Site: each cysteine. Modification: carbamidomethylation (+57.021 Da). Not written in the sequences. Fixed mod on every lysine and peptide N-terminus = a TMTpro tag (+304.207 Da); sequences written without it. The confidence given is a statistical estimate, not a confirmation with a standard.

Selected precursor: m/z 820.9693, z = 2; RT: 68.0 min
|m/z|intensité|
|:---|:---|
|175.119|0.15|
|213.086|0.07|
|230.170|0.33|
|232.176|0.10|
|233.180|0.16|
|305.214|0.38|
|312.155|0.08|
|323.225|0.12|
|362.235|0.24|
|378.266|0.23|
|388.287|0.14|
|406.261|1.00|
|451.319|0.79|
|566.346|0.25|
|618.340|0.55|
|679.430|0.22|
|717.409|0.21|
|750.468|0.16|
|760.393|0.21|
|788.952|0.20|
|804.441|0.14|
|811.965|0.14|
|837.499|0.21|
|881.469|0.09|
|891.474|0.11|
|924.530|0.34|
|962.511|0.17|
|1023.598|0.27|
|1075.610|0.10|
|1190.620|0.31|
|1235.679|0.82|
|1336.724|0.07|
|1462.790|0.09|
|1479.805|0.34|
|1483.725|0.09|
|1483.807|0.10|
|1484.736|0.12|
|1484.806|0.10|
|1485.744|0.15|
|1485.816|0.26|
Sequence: TPDVSSALDK - 99%
Modifications: only the fixed ones | Molecular formula: C59[13C]14H123N13[15N]4O24 | Theoretical neutral mass: 1639.9278 Da | Cleavages seen: 8 of 9 | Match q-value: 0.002 | Protein match: Apolipoprotein C-I (APOC1, P02654) | Protein positions: 27-36 | Protein's organism: Homo sapiens | Measured neutral mass: 1639.924 Da | Specificity: one end was not made by the enzyme | Order not fixed by the main ion series: P2-D3
Ions assigned:
y1 451.319
y2 566.346
y3 679.430
y4 750.468
y5 837.499
y6 924.530
y7 1023.598
y9 1235.679
b1 406.261
b3 618.340
b4 717.409
b5 804.441
b6 891.474
b7 962.511
b9 1190.620
a1 378.266
precursor-H2O²⁺ 811.965
int. PD 213.086
int. PDV 312.155
whole tag 305.214

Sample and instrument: Derived from Homo sapiens. The proteins were cleaved with trypsin. MS/MS on Orbitrap Exploris 480, fragmentation by HCD.